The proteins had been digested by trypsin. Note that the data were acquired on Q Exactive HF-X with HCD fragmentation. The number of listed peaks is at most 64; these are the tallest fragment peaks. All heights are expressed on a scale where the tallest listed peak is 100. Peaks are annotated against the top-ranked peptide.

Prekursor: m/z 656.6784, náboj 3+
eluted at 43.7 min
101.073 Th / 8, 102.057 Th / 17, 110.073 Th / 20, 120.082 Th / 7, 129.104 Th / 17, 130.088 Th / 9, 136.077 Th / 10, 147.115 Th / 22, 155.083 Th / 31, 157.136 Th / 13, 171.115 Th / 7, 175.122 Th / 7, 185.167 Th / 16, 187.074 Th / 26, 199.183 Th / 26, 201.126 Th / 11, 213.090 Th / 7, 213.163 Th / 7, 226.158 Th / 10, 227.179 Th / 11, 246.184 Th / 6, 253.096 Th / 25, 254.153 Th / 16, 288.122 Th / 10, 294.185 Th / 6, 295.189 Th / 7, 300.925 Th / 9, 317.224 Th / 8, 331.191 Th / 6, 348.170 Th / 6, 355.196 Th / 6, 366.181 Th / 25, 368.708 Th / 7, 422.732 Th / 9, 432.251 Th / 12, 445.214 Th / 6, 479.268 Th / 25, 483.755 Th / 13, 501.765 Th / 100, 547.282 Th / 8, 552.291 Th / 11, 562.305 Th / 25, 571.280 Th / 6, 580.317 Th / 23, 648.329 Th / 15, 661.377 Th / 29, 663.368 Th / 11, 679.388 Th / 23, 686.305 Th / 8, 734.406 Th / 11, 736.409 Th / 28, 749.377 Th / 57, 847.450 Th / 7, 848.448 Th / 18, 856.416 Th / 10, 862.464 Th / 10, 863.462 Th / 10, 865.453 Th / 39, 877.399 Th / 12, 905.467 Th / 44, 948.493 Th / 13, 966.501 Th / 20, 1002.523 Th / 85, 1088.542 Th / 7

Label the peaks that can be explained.
147.115: y1
246.184: y2
317.224: y3
432.251: y4
547.282: y5
648.329: y6
749.377: y7
848.448: y8
905.467: y9
1002.523: y10
501.765: y10(2+)
552.291: y11(2+)
253.096: b2
366.181: b3
479.268: b4
580.317: b5
679.388: b6
736.409: b7
368.708: b7(2+)
865.453: b8
966.501: b9
483.755: b9(2+)
129.104: y1-H2O
130.088: y1-NH3
348.170: b3-H2O
562.305: b5-H2O
661.377: b6-H2O
331.191: b6-H2O(2+)
847.450: b8-H2O
948.493: b9-H2O
155.083: PG internal
171.115: AV internal
187.074: GE internal
199.183: II-CO internal
201.126: TV internal
227.179: II internal
254.153: PGV internal
288.122: GET internal
571.280: PGVTTD internal
102.057: Imm-E
110.073: Imm-H

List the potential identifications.
* HDIITVGETPGVTTDDAVK (secure)

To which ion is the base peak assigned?
The peak at m/z 501.765 is assigned to y10(2+), which represents the last 10 residues (PGVTTDDAVK), charge 2+.